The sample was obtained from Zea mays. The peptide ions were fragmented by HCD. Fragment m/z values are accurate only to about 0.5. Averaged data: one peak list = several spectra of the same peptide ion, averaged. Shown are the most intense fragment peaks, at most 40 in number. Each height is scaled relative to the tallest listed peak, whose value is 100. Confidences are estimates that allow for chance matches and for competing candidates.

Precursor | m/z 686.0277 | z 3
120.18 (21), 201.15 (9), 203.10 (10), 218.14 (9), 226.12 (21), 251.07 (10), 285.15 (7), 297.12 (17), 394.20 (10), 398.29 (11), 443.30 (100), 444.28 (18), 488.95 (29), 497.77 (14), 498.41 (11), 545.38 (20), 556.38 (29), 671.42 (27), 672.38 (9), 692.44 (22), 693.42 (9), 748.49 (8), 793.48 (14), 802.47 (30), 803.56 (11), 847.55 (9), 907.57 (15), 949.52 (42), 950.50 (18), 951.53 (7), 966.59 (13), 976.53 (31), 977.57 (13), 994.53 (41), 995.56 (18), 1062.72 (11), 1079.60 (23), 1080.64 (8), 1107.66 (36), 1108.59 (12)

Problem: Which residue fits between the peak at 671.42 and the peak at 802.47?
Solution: With a residue mass of 131.04, methionine (M) matches the gap of 131.05.

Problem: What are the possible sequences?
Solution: {"RLQFFTNSLFMDIPQAK": 0.99}

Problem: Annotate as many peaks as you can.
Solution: 120.18 is imm F, 201.15 is y2-NH3, 218.14 is y2, 398.29 is b3, 443.30 is y4, 444.28 is y4 M+1, 488.95 is b8-H2O++, 497.77 is b8++, 545.38 is b4, 556.38 is y5, 671.42 is y6, 672.38 is y6 M+1, 692.44 is b5, 793.48 is b6, 802.47 is y7, 803.56 is y7 M+1, 907.57 is b7, 949.52 is y8, 976.53 is b8-H2O, 977.57 is b8-H2O M+1, 994.53 is b8, 995.56 is b8 M+1, 1062.72 is y9, 1107.66 is b9, 1108.59 is b9 M+1

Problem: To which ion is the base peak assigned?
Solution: The ion y4 gives the peak at m/z 443.30; it corresponds to the last 4 residues (PQAK), charge 1+.

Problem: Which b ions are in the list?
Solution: b3, b4, b5, b6, b7, b8 and b9.

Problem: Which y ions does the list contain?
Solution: y2, y4, y5, y6, y7, y8 and y9.

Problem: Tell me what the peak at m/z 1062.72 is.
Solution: m/z 1062.72 is due to y9, that is, the last 9 residues (LFMDIPQAK), charge 1+.